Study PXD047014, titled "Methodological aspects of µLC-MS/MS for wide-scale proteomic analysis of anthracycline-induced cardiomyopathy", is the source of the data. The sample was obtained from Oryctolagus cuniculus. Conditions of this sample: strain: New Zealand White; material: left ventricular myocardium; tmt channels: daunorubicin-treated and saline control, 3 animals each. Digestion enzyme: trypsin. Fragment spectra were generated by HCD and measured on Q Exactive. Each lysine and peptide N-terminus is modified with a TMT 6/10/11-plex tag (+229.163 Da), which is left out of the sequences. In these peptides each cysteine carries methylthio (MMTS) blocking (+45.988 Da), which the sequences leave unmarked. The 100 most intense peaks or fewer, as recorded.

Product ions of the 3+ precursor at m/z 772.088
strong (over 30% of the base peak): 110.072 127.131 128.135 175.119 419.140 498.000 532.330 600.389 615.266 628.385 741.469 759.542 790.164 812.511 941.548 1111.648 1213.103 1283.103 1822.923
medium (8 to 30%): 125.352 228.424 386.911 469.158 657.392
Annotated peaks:
imm H: 110.07
b4: 628.39
b5: 741.47
y1: 175.12
b9: 1111.65
b6: 812.51
tag reporter: 127.13
y4: 532.33
a4: 600.39
b7: 941.55
tag reporter: 128.14
Best hit: LEGVLAEVAQHYQDMLIR (prob. 90%)
Chemical formula: C100[13C]4H169N26[15N]O30S | Calculated monoisotopic mass: 2313.2354 Da | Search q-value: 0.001 | Stretches of unproven order: L1-V4, V8-A9, Q10-D14, M15-I17